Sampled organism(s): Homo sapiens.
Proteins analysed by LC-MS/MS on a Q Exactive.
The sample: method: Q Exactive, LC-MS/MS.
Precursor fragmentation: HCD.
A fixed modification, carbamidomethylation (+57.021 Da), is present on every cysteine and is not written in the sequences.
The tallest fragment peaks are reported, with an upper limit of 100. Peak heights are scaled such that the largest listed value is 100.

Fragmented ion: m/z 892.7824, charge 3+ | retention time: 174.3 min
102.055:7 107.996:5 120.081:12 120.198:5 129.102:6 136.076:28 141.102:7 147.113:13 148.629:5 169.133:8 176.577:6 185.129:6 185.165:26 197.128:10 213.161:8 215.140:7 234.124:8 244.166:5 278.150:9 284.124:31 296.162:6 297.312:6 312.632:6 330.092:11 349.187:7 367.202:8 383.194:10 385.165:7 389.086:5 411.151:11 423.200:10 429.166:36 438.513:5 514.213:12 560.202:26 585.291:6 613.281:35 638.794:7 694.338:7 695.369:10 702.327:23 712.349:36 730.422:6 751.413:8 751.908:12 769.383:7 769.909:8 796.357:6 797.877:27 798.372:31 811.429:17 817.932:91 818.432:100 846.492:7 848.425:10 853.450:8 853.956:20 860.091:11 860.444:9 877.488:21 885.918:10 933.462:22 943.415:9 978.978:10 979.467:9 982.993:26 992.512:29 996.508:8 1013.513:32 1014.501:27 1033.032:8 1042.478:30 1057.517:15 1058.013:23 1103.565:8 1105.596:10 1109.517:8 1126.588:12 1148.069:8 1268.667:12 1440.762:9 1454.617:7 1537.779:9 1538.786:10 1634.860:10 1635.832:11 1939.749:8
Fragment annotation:
| m/z | ion |
|---|---|
| 730.422 | y6 |
| 877.488 | y7 |
| 992.512 | y8 |
| 1105.596 | y9 |
| 1268.667 | y10 |
| 1440.762 | y12 |
| 1537.779 | y13 |
| 1634.860 | y14 |
| 817.932 | y14^2+ |
| 853.450 | y15^2+ |
| 933.462 | y16^2+ |
| 982.993 | y17^2+ |
| 197.128 | b2 |
| 383.194 | b4 |
| 613.281 | b6 |
| 712.349 | b7 |
| 811.429 | b8 |
| 1042.478 | b10 |
| 694.338 | b7-18 |
| 169.133 | a2 |
| 585.291 | a6 |
| 278.150 | int PPT-18 |
| 284.124 | int PAD |
| 296.162 | int PPT |
| 514.213 | int PADTE |
| 102.055 | immonium E |
| 120.081 | immonium F |
| 136.076 | immonium Y |
| 818.432 | y14^2+ M+1 |
| 1538.786 | y13 M+1 |
Top candidate: VPADTEVVCAPPTAYIDFARQKLD (prob. 0.99)
Modifications: only the fixed ones
Elemental formula: C119H186N30O38S
Calculated monoisotopic mass: 2675.3265 Da
Backbone bonds with an ion: 14 of 23
Source protein: Triosephosphate isomerase (TPI1, P60174)
Location: 34-57
Species: Homo sapiens
Precursor neutral mass: 2675.325 Da